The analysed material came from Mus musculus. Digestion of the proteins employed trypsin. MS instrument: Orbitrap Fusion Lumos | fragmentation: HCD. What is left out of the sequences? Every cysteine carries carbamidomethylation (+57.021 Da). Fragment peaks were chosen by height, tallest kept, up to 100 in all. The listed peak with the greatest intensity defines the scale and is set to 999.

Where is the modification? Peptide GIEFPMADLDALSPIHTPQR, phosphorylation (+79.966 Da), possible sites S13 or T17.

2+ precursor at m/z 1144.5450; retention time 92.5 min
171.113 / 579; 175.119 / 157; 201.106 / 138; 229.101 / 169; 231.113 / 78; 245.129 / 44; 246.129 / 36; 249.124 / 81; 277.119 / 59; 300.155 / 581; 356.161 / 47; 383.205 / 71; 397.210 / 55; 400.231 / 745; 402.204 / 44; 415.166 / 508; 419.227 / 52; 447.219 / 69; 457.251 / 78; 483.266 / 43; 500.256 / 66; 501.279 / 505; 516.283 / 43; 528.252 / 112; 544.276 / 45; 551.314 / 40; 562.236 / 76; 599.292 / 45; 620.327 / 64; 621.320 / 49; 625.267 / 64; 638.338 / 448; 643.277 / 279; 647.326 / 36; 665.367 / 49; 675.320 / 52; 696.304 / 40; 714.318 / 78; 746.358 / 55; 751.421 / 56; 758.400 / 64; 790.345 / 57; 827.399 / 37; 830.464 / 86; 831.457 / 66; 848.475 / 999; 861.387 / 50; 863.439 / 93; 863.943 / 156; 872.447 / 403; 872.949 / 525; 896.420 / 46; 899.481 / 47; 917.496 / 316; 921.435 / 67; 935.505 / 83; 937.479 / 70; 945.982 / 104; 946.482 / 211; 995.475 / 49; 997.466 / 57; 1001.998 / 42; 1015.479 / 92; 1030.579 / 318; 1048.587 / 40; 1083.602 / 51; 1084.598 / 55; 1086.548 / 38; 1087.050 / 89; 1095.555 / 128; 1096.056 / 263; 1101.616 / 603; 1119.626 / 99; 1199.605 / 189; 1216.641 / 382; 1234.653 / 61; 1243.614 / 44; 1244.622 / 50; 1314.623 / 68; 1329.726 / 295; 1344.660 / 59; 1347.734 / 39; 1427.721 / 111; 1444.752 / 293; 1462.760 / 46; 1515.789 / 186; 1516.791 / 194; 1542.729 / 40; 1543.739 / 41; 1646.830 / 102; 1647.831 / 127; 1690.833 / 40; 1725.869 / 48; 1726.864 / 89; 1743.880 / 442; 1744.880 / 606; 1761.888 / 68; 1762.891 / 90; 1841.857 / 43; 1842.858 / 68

The site that agrees with y4 at 501.279, y5 at 638.338 and y7 at 848.475 is S13 and not T17. The modification is on S13: GIEFPMADLDALS[Phospho]PIHTPQR.

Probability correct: 99%
Interpreted peaks:
175.119,y1 +R
400.231,y3 +PQ
501.279,y4 +T
638.338,y5 +H
751.421,y6 +I
848.475,y7 +P
1015.479,y8 +S[Phospho]
1199.605,y10 +AL
1314.623,y11 +D
1427.721,y12 +L
1542.729,y13 +D
1841.857,y16 +PMA
921.435,y16++
171.113,b2 +GI
300.155,b3 +E
447.219,b4 +F
544.276,b5 +P
675.320,b6 +M
746.358,b7 +A
861.387,b8 +D
383.205,y3-NH3
483.266,y4-H2O
620.327,y5-H2O
621.320,y5-NH3
830.464,y7-H2O
831.457,y7-NH3
917.496,y8-H3PO4
997.466,y8-H2O
1030.579,y9-H3PO4
1101.616,y10-H3PO4
551.314,y10-H3PO4++
1216.641,y11-H3PO4
1329.726,y12-H3PO4
665.367,y12-H3PO4++
1444.752,y13-H3PO4
1515.789,y14-H3PO4
758.400,y14-H3PO4++
1646.830,y15-H3PO4
1743.880,y16-H3PO4
872.447,y16-H3PO4++
945.982,y17-H3PO4++
419.227,a4
516.283,a5
647.326,a6
1095.555,precursor-H3PO4++
201.106,int. PM-CO
229.101,int. PM
245.129,int. FP
249.124,int. EF-CO
277.119,int. EF
415.166,int. PMAD
528.252,int. PMADL
643.277,int. PMADLD
872.949,y16-H3PO4++ M+1
946.482,y17-H3PO4++ M+1
1096.056,precursor-H3PO4++ M+1
1516.791,y14-H3PO4 M+1
1543.739,y13 M+1
1647.831,y15-H3PO4 M+1
1744.880,y16-H3PO4 M+1
1842.858,y16 M+1